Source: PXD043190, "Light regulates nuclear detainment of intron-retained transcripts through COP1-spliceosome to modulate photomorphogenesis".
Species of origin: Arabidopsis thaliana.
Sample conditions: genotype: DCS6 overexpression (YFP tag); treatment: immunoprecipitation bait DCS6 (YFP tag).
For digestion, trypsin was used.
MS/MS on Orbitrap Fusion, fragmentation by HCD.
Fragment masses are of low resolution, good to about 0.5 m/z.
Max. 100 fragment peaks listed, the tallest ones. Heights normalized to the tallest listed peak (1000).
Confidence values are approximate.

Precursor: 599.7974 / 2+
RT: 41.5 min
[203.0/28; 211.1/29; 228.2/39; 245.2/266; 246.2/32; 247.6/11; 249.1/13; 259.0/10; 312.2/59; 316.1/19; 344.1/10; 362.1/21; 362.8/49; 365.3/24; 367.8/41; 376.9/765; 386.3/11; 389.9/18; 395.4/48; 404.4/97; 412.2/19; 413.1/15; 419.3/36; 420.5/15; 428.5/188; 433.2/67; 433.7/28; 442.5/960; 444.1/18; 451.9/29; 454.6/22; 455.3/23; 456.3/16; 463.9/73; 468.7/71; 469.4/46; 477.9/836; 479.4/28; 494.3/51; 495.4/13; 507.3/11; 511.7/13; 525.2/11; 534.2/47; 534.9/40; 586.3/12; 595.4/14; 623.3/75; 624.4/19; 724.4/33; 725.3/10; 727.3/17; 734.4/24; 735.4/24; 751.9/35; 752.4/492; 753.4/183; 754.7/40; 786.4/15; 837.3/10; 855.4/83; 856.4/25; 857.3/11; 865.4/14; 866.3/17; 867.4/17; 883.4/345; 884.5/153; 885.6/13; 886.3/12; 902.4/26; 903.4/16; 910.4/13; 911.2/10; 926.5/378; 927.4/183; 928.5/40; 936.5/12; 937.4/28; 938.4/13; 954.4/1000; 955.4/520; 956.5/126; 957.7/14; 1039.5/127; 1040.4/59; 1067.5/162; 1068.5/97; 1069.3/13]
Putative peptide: ARHEEEMALL [99%]
Modified residues: none; Molecular formula: C50H83N15O17S; Matched intensity: 72%; Specificity: one end was not made by the enzyme; Order not fixed by the main ion series: A1-R2
Explained peaks:
b(2)-NH3	211.1
b(2)	228.2
y(2)	245.2
b(3)	365.3
b(6)^2+	376.9
b(7)^2+	442.5
b(8)^2+	477.9
b(4)	494.3
b(4) iso1	495.4
b(5)	623.3
b(5) iso1	624.4
a(6)	724.4
b(6)-H2O	734.4
b(6)	752.4
b(6) iso1	753.4
a(7)	855.4
b(7)	883.4
b(7) iso1	884.5
b(8)-NH3	937.4
b(8)-NH3 iso1	938.4
b(8)	954.4
b(8) iso1	955.4
a(9)	1039.5
b(9)	1067.5
b(9) iso1	1068.5